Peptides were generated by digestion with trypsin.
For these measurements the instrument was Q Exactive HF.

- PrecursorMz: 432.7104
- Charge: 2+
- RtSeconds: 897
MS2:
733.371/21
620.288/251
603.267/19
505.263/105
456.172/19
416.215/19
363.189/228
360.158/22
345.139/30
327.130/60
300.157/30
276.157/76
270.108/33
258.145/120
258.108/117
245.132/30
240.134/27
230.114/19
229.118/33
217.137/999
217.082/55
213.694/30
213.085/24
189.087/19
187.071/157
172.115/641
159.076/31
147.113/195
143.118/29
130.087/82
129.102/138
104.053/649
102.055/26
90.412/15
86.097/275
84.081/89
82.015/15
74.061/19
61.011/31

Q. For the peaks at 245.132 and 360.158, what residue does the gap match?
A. It works out to 115.026, which fits aspartate (D) (residue mass 115.027).

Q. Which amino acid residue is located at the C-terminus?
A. The residue is lysine (K).

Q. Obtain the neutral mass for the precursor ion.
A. Result 863.406 Da; calc: (m/z − 1.00728) × 2.

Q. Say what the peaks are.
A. y1 at 147.113, y2 at 276.157, y3 at 363.189, y5 at 505.263, y6 at 620.288, y7 at 733.371, b2 at 245.132, b3 at 360.158, y1-H2O at 129.102, y1-NH3 at 130.087, y2-H2O at 258.145, y4-H2O at 416.215, y6-NH3 at 603.267, a2 at 217.137, int(AS) at 159.076, int(DA) at 187.071, int(SE-CO) at 189.087, int(SE) at 217.082, int(ID) at 229.118, int(AAS) at 230.114, int(DAA) at 258.108, int(IDA) at 300.157, int(DAAS) at 345.139, immonium K-NH3 at 84.081, immonium L/I at 86.097, immonium E at 102.055, immonium M at 104.053

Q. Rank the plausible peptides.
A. MIDAASEK
Assignment confidence: secure
Not ruled out: none found

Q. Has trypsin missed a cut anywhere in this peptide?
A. None.